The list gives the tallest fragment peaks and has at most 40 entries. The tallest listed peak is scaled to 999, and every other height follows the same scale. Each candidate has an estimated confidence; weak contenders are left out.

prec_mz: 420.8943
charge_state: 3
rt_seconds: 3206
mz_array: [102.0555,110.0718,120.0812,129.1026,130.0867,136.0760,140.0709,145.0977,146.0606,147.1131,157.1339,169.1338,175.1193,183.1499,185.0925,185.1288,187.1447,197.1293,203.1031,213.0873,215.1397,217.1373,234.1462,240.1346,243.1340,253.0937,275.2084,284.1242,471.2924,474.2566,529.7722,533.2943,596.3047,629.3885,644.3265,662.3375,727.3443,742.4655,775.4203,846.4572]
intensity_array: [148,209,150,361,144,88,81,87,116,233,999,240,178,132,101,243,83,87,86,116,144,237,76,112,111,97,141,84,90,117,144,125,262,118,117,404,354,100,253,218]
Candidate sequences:
1) ALETAIEEEKK (0.99)
Modifications: none | Formula: C54H93N13O21 | Monoisotopic mass: 1259.6609 Da | Intensity explained: 54% | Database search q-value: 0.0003 | Protein match: ATP synthase subunit b (ATP5PB, A0A8V1A4N7) | Location: 146-156 | Taxon: Gallus gallus | Neutral mass: 1259.661 Da
Explained peaks: 102.0555: imm E; 129.1026: y_1-H2O; 130.0867: y_1-NH3; 147.1131: y_1; 157.1339: a_2; 185.1288: b_2; 215.1397: internal LE-CO; 243.1340: internal LE; 275.2084: y_2; 474.2566: y_8 2+; 529.7722: y_9-H2O 2+; 533.2943: y_4; 644.3265: y_5-H2O; 662.3375: y_5; 775.4203: y_6; 846.4572: y_7

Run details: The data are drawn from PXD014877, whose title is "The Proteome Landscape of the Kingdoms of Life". Sample details: organism: Gallus gallus; fraction: high-pH fraction 7. The sample was digested using trypsin. Fragmentation: HCD; instrument: Q Exactive.